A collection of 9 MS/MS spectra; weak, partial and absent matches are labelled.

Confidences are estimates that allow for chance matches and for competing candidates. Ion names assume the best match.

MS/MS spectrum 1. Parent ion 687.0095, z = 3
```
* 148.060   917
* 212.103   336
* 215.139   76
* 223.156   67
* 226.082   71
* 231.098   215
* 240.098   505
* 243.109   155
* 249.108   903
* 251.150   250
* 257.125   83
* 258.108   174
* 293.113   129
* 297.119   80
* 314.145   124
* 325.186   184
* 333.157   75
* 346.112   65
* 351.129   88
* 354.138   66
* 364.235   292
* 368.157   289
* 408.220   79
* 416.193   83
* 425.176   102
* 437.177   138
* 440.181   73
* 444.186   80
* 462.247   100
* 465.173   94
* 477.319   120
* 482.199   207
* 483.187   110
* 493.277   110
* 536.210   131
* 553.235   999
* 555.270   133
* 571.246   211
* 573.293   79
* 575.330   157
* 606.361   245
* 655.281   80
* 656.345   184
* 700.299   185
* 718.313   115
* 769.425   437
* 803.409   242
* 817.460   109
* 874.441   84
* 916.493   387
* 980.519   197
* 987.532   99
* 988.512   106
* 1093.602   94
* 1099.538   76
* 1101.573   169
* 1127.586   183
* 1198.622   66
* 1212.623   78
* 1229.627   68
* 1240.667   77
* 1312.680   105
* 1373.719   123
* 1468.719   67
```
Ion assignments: 148.060 -> y1, 249.108 -> y2, 573.293 -> y5, 258.108 -> b2, 571.246 -> b5, 718.313 -> b6, 231.098 -> y2-H2O, 240.098 -> b2-H2O, 368.157 -> b3-H2O, 482.199 -> b4-H2O, 483.187 -> b4-NH3, 553.235 -> b5-H2O, 700.299 -> b6-H2O, 1468.719 -> b12-H2O, 212.103 -> internal-PN, 215.139 -> internal-LT, 223.156 -> internal-LH-CO, 243.109 -> internal-QN, 251.150 -> internal-LH, 257.125 -> internal-QQ, 293.113 -> internal-YE, 314.145 -> internal-QNA, 325.186 -> internal-LPN, 333.157 -> internal-NAF, 364.235 -> internal-ILH, 440.181 -> internal-FYE, 462.247 -> internal-HLPN, 477.319 -> internal-ILHL, 493.277 -> internal-EILH
Match: EQQNAFYEILHLPNLTE
ID confidence: 0.90
Mass error: +0.4 ppm; Protein: Immunoglobulin G-binding protein A (spa, P38507)

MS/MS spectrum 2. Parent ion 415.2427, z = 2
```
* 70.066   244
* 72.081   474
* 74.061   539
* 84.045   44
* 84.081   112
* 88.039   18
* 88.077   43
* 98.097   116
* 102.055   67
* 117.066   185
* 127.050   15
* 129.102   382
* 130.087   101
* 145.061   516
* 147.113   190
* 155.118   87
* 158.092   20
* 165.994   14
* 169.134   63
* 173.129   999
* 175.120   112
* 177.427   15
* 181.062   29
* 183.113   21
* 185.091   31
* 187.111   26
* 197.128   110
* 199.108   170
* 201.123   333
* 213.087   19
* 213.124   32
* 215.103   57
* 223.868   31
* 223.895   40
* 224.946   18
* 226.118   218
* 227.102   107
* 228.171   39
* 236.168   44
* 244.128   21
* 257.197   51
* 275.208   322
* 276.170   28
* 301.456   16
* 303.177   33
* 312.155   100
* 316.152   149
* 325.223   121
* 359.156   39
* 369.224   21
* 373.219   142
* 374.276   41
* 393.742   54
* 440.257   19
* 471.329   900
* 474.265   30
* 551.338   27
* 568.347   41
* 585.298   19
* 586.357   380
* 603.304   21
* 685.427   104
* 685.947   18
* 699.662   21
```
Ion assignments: 147.113 -> y1, 275.208 -> y2, 374.276 -> y3, 471.329 -> y4, 236.168 -> y4 2+, 586.357 -> y5, 685.427 -> y6, 145.061 -> b1, 244.128 -> b2, 359.156 -> b3, 129.102 -> y1-H2O, 130.087 -> y1-NH3, 257.197 -> y2-H2O, 568.347 -> y5-H2O, 226.118 -> b2-H2O, 117.066 -> a1, 169.134 -> internal-PV-CO, 185.091 -> internal-DP-CO, 197.128 -> internal-PV, 213.087 -> internal-DP, 215.103 -> internal-VD, 228.171 -> internal-VK, 312.155 -> internal-VDP, 325.223 -> internal-PVK, 70.066 -> immonium P, 72.081 -> immonium V, 74.061 -> immonium T, 84.081 -> immonium K-NH3, 88.039 -> immonium D
Match: [+43.0058]-TVDPVKK
ID confidence: 0.90
Mass error: +0.4 ppm

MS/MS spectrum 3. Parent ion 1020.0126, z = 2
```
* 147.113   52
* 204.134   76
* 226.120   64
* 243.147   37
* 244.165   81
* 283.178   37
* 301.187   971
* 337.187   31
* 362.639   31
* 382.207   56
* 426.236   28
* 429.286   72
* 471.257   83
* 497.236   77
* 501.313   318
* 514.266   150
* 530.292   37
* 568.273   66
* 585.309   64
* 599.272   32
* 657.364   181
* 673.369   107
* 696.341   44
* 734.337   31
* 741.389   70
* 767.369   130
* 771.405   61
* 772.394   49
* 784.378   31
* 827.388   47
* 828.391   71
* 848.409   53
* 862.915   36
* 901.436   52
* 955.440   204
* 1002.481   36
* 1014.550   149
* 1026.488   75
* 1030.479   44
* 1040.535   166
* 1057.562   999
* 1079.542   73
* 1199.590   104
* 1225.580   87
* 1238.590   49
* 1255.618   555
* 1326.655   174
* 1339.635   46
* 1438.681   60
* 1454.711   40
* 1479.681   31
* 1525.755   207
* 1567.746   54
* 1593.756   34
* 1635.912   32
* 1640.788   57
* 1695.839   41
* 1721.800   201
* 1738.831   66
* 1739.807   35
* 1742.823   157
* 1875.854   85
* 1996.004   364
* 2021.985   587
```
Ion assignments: 147.113 -> y1, 204.134 -> y2, 301.187 -> y3, 429.286 -> y4, 657.364 -> y6, 772.394 -> y7, 901.436 -> y8, 1030.479 -> y9, 1255.618 -> y11, 1326.655 -> y12, 1454.711 -> y13, 1525.755 -> y14, 1640.788 -> y15, 514.266 -> b4, 585.309 -> b5, 1738.831 -> b15, 283.178 -> y3-H2O, 1238.590 -> y11-NH3, 382.207 -> b3-NH3, 497.236 -> b4-NH3, 568.273 -> b5-NH3, 696.341 -> b6-NH3, 767.369 -> b7-NH3, 1479.681 -> b13-NH3, 1721.800 -> b15-NH3, 1875.854 -> b17-NH3, 243.147 -> internal-NK, 426.236 -> internal-APKE
Match: [+43.0058]-KLNDAQAPKEEDNNKPGK
ID confidence: 0.80
Other contenders: K[+43.0058]LNDAQAPKEEDNNKPGK, probability 0.05; other, probability 0.15
Same sequence; the site is what is uncertain.
Protein: Immunoglobulin G-binding protein A (spa, P38507)

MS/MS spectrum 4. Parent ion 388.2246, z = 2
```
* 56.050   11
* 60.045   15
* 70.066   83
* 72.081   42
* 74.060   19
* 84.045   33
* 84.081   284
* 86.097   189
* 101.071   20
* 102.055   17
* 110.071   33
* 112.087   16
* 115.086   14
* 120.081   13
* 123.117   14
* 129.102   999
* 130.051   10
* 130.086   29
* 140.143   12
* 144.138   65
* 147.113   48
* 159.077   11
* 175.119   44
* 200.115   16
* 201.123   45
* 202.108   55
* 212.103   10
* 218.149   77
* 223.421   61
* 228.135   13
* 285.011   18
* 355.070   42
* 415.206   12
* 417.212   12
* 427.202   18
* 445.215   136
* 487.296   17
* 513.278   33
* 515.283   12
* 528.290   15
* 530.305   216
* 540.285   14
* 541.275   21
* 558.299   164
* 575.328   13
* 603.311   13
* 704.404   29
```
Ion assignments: 218.149 -> y2, 200.115 -> b1, 445.215 -> b4, 558.299 -> b5, 201.123 -> y2-NH3, 487.296 -> y5-H2O, 427.202 -> b4-H2O, 540.285 -> b5-H2O, 541.275 -> b5-NH3, 530.305 -> a5, 60.045 -> immonium S, 84.081 -> immonium K-NH3, 86.097 -> immonium L/I, 112.087 -> immonium R-NH3
Match: [+43.0058]-RASSLKA
ID confidence: 0.85
Other contenders: other, probability 0.15
Mass error: -0.2 ppm; Protein: Small ribosomal subunit protein eS6A (RPS6A, P0CX37)

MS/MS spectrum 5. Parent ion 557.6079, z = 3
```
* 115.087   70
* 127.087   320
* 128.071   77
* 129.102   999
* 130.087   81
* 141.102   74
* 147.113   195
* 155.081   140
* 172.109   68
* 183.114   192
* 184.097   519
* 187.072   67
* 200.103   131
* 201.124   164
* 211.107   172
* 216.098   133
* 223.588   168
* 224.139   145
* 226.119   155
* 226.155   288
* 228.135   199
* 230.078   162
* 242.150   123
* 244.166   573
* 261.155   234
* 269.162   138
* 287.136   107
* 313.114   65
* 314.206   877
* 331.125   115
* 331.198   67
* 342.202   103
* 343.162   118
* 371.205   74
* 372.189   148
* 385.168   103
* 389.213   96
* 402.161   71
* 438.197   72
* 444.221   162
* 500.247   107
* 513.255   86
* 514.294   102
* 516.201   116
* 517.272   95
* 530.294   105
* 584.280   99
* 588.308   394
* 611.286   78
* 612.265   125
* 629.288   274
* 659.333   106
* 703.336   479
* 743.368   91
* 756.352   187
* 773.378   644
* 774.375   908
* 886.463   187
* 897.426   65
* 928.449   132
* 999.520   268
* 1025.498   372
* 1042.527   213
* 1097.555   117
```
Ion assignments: 147.113 -> y1, 261.155 -> y2, 389.213 -> y3, 517.272 -> y4, 588.308 -> y5, 703.336 -> y6, 774.375 -> y7, 1042.527 -> y9, 228.135 -> b2, 343.162 -> b3, 629.288 -> b6, 129.102 -> y1-H2O, 130.087 -> y1-NH3, 371.205 -> y3-H2O, 372.189 -> y3-NH3, 500.247 -> y4-NH3, 928.449 -> y8-NH3, 1025.498 -> y9-NH3, 513.255 -> y9-NH3 2+, 211.107 -> b2-NH3, 612.265 -> b6-NH3, 287.136 -> internal-SQA, 313.114 -> internal-DSQ-H2O, 331.125 -> internal-DSQ, 402.161 -> internal-DSQA
Match: LNDSQAPK[+43.0058]ADAQQNK
ID confidence: 0.90
Mass error: -0.1 ppm; Protein: Immunoglobulin G-binding protein A (spa, P38507)

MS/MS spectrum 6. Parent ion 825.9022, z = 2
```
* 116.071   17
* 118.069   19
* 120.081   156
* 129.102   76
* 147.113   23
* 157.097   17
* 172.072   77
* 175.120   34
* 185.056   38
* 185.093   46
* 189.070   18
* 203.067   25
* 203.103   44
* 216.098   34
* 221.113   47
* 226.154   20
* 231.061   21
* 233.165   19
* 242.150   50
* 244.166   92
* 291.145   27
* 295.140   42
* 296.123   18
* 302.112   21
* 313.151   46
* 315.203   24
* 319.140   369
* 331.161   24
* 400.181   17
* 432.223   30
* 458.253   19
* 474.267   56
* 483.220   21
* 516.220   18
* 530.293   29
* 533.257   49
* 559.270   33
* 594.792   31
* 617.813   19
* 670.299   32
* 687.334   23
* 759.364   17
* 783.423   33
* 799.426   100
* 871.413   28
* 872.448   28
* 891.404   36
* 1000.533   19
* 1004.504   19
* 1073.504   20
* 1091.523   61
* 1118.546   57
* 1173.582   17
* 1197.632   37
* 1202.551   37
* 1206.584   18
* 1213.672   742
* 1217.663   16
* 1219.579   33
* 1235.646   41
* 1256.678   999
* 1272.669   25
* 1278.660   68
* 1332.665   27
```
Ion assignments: 147.113 -> y1, 533.257 -> y5, 891.404 -> y8, 1091.523 -> y10, 1219.579 -> y11, 1332.665 -> y12, 172.072 -> b2, 319.140 -> b3, 432.223 -> b4, 1118.546 -> b10, 129.102 -> y1-H2O, 331.161 -> y3-H2O, 1073.504 -> y10-H2O, 1202.551 -> y11-NH3, 302.112 -> b3-NH3, 291.145 -> a3, 120.081 -> immonium F
Match: NGFIQSLKDDPSDSK
ID confidence: 0.75
Other contenders: other, probability 0.25

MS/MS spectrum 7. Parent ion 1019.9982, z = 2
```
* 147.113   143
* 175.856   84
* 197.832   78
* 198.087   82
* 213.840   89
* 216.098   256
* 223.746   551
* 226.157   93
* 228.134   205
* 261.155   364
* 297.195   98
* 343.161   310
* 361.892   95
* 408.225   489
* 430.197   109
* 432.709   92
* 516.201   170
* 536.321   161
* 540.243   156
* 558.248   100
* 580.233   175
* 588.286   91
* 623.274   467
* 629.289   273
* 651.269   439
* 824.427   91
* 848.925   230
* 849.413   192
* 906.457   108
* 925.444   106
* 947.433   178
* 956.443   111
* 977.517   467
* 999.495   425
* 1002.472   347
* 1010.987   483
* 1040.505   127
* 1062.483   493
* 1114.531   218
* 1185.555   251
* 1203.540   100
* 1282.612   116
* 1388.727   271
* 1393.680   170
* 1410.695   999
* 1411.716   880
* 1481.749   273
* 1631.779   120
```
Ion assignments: 147.113 -> y1, 261.155 -> y2, 408.225 -> y3, 536.321 -> y4, 977.517 -> y8, 1114.531 -> y9, 1185.555 -> y10, 1410.695 -> y12, 1481.749 -> y13, 848.925 -> y15 2+, 228.134 -> b2, 343.161 -> b3, 430.197 -> b4, 558.248 -> b5, 629.289 -> b6, 1062.483 -> b10, 1631.779 -> b15, 1393.680 -> y12-NH3, 540.243 -> b5-H2O, 1010.987 -> precursor-H2O 2+, 198.087 -> internal-SQ-H2O, 216.098 -> internal-SQ, 226.157 -> internal-PK, 297.195 -> internal-APK
Match: LNDSQAPKADAQQNKFNK with a sodium ion in place of a proton (+21.982 Da); the site is not settled
ID confidence: 0.90
Protein: Immunoglobulin G-binding protein A (spa, P38507)

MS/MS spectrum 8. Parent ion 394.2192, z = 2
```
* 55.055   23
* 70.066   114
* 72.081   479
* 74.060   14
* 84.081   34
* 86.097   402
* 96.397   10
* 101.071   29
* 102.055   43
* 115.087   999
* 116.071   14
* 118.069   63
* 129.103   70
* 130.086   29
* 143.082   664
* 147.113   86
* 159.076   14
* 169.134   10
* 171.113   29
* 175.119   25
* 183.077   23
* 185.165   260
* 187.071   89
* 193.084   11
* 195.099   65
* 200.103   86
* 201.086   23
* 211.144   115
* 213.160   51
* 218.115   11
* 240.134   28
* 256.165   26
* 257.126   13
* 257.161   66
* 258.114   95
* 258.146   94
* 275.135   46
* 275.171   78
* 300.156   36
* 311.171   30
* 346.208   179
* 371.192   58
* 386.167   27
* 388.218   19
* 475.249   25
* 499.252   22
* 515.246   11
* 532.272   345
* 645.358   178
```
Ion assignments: 147.113 -> y1, 532.272 -> y5, 645.358 -> y6, 143.082 -> b1, 256.165 -> b2, 499.252 -> b4, 129.103 -> y1-H2O, 130.086 -> y1-NH3, 515.246 -> y5-NH3, 115.087 -> a1, 159.076 -> internal-DA-CO, 187.071 -> internal-DA, 386.167 -> internal-QDAA, 72.081 -> immonium V, 84.081 -> immonium K-NH3, 86.097 -> immonium L/I, 101.071 -> immonium Q
Match: [+43.0058]-VLQDAAK
ID confidence: 0.90
Mass error: +0.4 ppm; Protein: Heat shock protein 104 (HSP104, P31539)

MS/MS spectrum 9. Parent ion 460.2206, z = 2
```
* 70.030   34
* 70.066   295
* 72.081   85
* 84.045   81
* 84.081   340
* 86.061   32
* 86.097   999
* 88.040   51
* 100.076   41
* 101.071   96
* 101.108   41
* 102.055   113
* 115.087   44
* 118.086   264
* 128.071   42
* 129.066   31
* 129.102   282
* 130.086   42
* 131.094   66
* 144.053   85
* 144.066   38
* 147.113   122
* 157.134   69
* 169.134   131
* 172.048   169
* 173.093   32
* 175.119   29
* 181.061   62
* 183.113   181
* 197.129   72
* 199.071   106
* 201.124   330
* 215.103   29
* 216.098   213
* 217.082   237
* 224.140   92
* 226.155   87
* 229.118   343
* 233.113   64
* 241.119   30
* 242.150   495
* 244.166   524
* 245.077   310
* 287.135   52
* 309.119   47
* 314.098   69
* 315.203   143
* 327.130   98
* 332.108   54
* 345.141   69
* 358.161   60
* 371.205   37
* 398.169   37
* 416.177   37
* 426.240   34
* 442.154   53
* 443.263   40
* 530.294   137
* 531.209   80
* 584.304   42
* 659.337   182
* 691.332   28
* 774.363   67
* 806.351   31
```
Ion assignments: 691.332 -> y6, 806.351 -> y7, 229.118 -> b2, 358.161 -> b3, 102.055 -> y1-H2O, 216.098 -> y2-H2O, 217.082 -> y2-NH3, 201.124 -> a2, 327.130 -> internal-EQS-H2O, 345.141 -> internal-EQS, 84.045 -> immonium E-H2O, 86.097 -> immonium L/I, 88.040 -> immonium D, 101.071 -> immonium Q
Match: IDEQSINT
ID confidence: 0.35
Other contenders: other, probability 0.65

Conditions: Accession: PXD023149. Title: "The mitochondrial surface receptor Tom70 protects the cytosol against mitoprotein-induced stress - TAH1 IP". The sample was taken from Saccharomyces cerevisiae. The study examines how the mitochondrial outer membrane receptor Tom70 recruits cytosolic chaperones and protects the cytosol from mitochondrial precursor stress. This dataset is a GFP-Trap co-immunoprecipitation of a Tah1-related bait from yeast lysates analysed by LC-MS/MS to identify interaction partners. Proteolysis was carried out with trypsin. The experiment used Q Exactive HF as its mass spectrometer. Note that fragments of known charge are reported as if singly charged.